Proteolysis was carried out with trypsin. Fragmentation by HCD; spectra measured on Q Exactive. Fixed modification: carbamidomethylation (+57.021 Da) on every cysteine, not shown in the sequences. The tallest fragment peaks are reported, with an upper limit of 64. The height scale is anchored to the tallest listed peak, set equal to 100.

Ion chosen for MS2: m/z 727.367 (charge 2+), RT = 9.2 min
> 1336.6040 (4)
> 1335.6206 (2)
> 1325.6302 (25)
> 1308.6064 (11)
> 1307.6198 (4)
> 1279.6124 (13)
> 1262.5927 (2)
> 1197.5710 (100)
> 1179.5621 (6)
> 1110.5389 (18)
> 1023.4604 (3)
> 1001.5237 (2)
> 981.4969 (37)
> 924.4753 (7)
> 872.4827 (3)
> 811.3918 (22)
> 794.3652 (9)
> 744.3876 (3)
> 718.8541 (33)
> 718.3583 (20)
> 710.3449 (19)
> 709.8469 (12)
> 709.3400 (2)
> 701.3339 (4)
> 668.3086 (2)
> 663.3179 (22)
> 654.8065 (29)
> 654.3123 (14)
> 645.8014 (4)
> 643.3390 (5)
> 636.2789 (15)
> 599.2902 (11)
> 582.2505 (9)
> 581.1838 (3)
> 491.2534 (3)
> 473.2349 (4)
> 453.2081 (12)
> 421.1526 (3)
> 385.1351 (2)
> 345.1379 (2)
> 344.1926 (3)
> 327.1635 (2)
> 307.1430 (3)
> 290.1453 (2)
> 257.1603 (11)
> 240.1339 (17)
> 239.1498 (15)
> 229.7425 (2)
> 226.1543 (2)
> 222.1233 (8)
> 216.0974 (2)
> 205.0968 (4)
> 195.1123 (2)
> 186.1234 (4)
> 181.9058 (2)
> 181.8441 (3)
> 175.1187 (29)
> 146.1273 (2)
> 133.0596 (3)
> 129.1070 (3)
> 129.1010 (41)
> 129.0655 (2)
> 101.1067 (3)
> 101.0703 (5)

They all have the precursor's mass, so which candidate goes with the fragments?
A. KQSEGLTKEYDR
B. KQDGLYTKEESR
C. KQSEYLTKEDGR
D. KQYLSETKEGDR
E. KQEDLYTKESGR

Answer: A
Counting the matched b and y ions gives 22 for A, 7 for B, 12 for C, 8 for D and 7 for E.

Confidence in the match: 99%
Identified fragments: 1197.5710 y10; 981.4969 y8; 718.8541 parent-NH3^2; 175.1187 y1; 654.8065 y11-NH3^2; 1325.6302 y11; 811.3918 y6; 663.3179 y11^2; 718.3583 parent-H2O^2; 710.3449 y5; 1110.5389 y9; 240.1339 b2-NH3; 239.1498 b2-H2O; 654.3123 y11-H2O^2; 1279.6124 b11; 453.2081 y3; 599.2902 y10^2; 1308.6064 y11-NH3; 257.1603 b2; 582.2505 y4; 794.3652 y6-NH3; 924.4753 y7; 1179.5621 y10-H2O; 643.3390 b6; 101.0703 Q immonium; 1307.6198 y11-H2O; 473.2349 b4; 101.1067 a1; 344.1926 b3; 872.4827 b8; 491.2534 y8^2; 744.3876 b7; 1001.5237 b9; 216.0974 int. QS; 290.1453 y2; 1262.5927 b11-NH3; 345.1379 int. QSE; 327.1635 b3-NH3